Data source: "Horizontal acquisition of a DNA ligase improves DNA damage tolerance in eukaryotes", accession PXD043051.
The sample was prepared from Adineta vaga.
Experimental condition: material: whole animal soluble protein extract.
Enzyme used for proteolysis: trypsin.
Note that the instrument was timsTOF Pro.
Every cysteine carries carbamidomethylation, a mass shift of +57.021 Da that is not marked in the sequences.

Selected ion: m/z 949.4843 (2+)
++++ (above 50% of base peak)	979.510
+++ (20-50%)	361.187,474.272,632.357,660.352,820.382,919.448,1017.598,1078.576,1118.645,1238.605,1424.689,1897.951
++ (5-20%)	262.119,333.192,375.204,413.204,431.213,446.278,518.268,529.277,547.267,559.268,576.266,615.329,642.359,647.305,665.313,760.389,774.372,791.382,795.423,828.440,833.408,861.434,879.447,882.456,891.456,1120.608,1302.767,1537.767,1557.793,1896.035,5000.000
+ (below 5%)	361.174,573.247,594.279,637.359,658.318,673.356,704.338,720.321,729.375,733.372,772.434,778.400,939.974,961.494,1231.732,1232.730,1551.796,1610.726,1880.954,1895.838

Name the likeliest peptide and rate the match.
{"GGFVLWCVPSSATEFIK": 0.99}

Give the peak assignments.
262.119 → b3
333.192 → a4
361.187 → b4
446.278 → a5
474.272 → b5
559.268 → internal VLWC
573.247 → internal PSSATE
632.357 → a6
637.359 → y5
660.352 → b6
704.338 → y12-NH3^2
760.389 → y13-H2O^2
778.400 → y7-NH3
795.423 → y7
820.382 → b7
882.456 → y8
891.456 → a8
919.448 → b8
961.494 → y9-H2O
979.510 → y9
1078.576 → y10
1238.605 → y11
1424.689 → y12
1537.767 → y13
1897.951 → precursor